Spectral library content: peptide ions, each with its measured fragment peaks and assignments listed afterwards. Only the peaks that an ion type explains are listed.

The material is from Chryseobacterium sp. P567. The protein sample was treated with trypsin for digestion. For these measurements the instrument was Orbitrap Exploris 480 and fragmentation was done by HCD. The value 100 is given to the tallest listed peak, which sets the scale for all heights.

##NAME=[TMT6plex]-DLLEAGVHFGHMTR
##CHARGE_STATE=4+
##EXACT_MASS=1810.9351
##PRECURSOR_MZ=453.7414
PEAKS
    110.071  70 imm H
    120.080  3 imm F
    175.119  13 y1
    195.087  3 int. GH
    209.139  2 int. VH-CO
    230.170  2 intact tag
    237.134  4 int. VH
    257.139  10 int. HF-CO
    258.108  4 int. EAG
    272.637  3 y4 2+
    276.166  7 y2
    285.134  9 int. HF
    294.156  8 int. GVH
    295.810  4 y7 3+
    301.147  2 y5 2+
    342.156  4 int. HFG
    345.197  64 b1
    347.840  2 y9 3+
    365.193  6 int. AGVH
    371.519  2 y10 3+
    374.681  4 y6 2+
    407.207  11 y3
    430.286  26 a2
    434.206  2 y7-H2O 2+
    443.211  38 y7 2+
    458.281  100 b2
    492.745  3 y8 2+
    521.256  7 y9 2+
    543.370  7 a3
    544.266  7 y4
    556.774  11 y10 2+
    571.365  43 b3
    584.262  2 y5-NH3
    601.287  46 y5
    612.290  10 y11-H2O 2+
    621.295  4 y11 2+
    672.411  3 a4
    700.407  18 b4
    731.329  4 y6-NH3
    748.355  53 y6
    828.465  4 b6
    868.391  2 y7-NH3
    885.413  17 y7
Assignment confidence: very strong, 99%

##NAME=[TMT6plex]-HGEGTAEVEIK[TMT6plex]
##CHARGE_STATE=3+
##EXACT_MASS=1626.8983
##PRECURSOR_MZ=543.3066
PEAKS
    110.071  8 imm H
    173.092  4 int. TA
    201.087  11 int. AE
    201.123  14 int. EV-CO
    211.108  3 int. EV-H2O
    229.118  13 int. EV
    230.170  32 intact tag
    277.150  9 b3 2+
    305.661  15 b4 2+
    347.180  78 b5-H2O 2+
    356.185  29 b5 2+
    367.229  19 b1
    376.276  100 y1
    382.698  28 b6-H2O 2+
    391.704  27 b6 2+
    424.250  7 b2
    447.220  7 b7-H2O 2+
    456.225  41 b7 2+
    489.360  85 y2
    505.759  3 b8 2+
    525.297  3 a3
    553.294  17 b3
    600.392  18 y3-H2O
    610.314  18 b4
    618.402  82 y3
    683.367  7 a5
    693.352  15 b5-H2O
    711.362  24 b5
    717.470  31 y4
    754.404  7 a6
    764.392  4 b6-H2O
    782.399  28 b6
    828.502  5 y5-H2O
    846.510  10 y5
    883.445  11 a7
    911.441  52 b7
    1010.514  5 b8
    1139.550  3 b9
Assignment confidence: very strong, 99%